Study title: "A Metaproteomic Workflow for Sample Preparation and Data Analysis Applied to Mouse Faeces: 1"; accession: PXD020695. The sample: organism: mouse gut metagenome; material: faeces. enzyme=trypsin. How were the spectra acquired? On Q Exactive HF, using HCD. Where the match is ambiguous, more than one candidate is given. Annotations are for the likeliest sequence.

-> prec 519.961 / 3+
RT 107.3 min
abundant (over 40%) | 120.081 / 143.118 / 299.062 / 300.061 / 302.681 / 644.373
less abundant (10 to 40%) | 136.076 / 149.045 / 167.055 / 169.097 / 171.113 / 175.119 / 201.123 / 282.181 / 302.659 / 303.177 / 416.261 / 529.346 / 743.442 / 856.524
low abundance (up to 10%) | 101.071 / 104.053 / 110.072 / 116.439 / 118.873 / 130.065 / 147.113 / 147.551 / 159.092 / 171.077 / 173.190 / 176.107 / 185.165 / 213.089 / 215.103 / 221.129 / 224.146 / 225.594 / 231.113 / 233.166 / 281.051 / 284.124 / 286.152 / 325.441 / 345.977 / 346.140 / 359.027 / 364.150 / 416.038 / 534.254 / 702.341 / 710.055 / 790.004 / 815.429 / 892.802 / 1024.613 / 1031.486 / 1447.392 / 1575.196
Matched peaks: 175.119 -> y1 +R; 303.177 -> y2 +Q; 416.261 -> y3 +I; 529.346 -> y4 +L; 644.373 -> y5 +D; 743.442 -> y6 +V; 856.524 -> y7 +L; 1024.613 -> y9 +PA; 171.113 -> b2 +AV; 534.254 -> b5 +FTD; 702.341 -> b7 +PA; 815.429 -> b8 +L; 286.152 -> y2-NH3; 143.118 -> a2; 169.097 -> internal PA; 213.089 -> internal DP; 215.103 -> internal VD; 282.181 -> internal PAL; 284.124 -> internal DPA; 346.140 -> internal FTD-H2O; 364.150 -> internal FTD; 101.071 -> immonium Q; 120.081 -> immonium F
Interpretation: AVFTDPALVDLIQR
Confidence in the match: confident, 99%
Matched intensity: 61%
Order not fixed by the main ion series: A1-V2, F3-D5, P6-A7